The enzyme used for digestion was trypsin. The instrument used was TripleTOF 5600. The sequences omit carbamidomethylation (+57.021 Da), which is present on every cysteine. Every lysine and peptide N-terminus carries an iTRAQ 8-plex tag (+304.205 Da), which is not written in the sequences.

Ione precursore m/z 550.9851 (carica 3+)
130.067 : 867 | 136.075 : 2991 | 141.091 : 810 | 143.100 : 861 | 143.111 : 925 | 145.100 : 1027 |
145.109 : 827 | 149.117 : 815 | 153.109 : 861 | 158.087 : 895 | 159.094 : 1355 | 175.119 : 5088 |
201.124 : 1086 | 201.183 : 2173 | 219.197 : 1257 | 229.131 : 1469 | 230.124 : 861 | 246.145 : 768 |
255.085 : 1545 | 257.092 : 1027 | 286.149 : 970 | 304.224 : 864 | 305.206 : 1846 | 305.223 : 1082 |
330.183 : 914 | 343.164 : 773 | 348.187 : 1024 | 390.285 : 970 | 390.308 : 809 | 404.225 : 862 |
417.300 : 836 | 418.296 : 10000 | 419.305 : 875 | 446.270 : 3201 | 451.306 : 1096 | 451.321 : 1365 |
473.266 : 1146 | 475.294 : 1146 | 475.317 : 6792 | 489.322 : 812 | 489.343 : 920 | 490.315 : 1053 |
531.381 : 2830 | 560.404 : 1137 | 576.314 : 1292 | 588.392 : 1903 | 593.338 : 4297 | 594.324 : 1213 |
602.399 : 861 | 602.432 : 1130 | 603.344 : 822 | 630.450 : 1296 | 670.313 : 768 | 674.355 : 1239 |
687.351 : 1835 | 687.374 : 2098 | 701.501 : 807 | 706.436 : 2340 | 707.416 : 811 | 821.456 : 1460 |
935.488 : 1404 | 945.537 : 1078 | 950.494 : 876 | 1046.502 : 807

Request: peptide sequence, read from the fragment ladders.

From precursor m/z 550.9851 and charge 3+, the neutral mass comes to 1649.933 Da.

y series read C-terminus first; origin at water plus a proton (19.018):
y1 175.119: +156.101 = R
y 446.270: +271.151 = a gap of unknown composition
y 593.338: +147.068 = F
y 706.436: +113.098 = L/I
y 821.456: +115.020 = D
y 935.488: +114.032 = N
From the final y ion to the full peptide (MH+): 715.45 = a gap of unknown composition

In the b series, reading runs from the N-terminus and begins at a proton (1.007):
b1 418.296: +417.289 = L/I with the terminal +304.21
b2 475.317: +57.021 = G
b3 588.392: +113.075 = L/I
b 945.537: +357.145 = a gap of unknown composition

Joining the ladders at b 588.392 and y 935.488: 128.07 = Q

Reading, N- to C-terminus: LGLQNDLF(271.151 Da)R (unresolved stretches are given as masses). Each L may be isoleucine.

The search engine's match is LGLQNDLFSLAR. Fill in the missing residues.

The gap of 271.151 is SLA, calculated 271.153.
Total: 1649.941 Da calculated, 1649.933 Da from the precursor.

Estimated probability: 99%
Fragment assignments:
m/z 175.119: y1
m/z 446.270: y4
m/z 593.338: y5
m/z 706.436: y6
m/z 821.456: y7
m/z 935.488: y8
m/z 418.296: b1
m/z 475.317: b2
m/z 588.392: b3
m/z 945.537: b6
m/z 229.131: y2-NH3
m/z 576.314: y5-NH3
m/z 390.308: a1
m/z 560.404: a3
m/z 201.124: SL internal